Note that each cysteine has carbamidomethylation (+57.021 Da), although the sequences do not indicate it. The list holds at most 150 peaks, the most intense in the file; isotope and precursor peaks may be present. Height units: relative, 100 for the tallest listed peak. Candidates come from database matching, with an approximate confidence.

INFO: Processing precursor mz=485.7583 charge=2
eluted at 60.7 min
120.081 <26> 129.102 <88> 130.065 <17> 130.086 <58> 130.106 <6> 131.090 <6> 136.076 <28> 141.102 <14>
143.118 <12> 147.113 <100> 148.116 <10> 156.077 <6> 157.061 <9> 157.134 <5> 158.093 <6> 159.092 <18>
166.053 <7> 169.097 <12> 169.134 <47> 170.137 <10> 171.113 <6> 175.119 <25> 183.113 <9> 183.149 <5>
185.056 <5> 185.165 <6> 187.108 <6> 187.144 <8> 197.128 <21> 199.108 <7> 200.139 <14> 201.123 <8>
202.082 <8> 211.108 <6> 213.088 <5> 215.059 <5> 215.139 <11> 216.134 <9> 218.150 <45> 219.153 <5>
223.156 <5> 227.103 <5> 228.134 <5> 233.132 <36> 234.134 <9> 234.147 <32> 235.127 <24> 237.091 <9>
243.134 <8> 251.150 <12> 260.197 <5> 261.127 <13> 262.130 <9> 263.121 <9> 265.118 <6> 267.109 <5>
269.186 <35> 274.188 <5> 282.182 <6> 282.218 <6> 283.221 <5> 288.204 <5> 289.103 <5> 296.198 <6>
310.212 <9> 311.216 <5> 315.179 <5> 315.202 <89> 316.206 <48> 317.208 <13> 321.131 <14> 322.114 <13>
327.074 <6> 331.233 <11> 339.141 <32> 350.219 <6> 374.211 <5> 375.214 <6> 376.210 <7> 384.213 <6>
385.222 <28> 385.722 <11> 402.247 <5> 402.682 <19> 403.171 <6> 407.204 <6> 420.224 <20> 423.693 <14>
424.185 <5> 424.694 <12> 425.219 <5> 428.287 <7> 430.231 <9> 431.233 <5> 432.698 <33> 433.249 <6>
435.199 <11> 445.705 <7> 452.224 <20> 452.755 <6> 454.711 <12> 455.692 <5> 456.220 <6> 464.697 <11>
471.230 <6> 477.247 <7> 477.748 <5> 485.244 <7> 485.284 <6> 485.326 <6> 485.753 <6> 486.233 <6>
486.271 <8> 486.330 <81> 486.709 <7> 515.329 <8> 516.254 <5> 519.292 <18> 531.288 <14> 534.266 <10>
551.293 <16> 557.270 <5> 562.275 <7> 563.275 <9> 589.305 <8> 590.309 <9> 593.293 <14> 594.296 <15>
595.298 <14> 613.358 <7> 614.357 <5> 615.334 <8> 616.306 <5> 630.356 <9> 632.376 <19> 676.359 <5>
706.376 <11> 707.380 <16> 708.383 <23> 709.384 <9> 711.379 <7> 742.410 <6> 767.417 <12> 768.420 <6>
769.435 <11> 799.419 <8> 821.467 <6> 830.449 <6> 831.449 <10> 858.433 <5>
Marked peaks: 129.102 y(1)-H2O, 130.086 y(1)-NH3, 130.106 y(1)-H2O iso1, 131.090 y(1)-NH3 iso1, 147.113 y(1), 148.116 y(1) iso1, 159.092 imm. W, 185.056 b(2)-NH3, 202.082 b(2), 216.134 y(2)-H2O, 234.147 y(2), 321.131 b(3)-H2O, 322.114 b(3)-NH3, 339.141 b(3), 350.219 internal-HLV, 385.222 y(6)++, 385.722 y(6)++ iso1, 420.224 y(3), 435.199 b(4)-NH3, 452.224 b(4), 477.247 precursor-NH3++, 477.748 precursor-NH3++ iso1, 486.271 internal-LVWS, 519.292 y(4), 534.266 b(5)-NH3, 551.293 b(5), 632.376 y(5), 769.435 y(6)
Rank 1: SNHLVWSK - 0.99
PTMs: none
Monoisotopic mass: 969.5032 Da
Cleavages seen: 6 of 7
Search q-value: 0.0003
Protein's organism: Homo sapiens
Order not fixed by the main ion series: S1-N2

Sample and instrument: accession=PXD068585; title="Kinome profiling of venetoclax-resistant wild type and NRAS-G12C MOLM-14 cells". The material is from Homo sapiens. Sample details: strain: MOLM-14; material: cells; genotype: NRAS G12C; extract: multiplexed kinase inhibitor bead enrichment. Digestion protease: trypsin. Peptides were fragmented with HCD and the spectra were recorded on Q Exactive HF.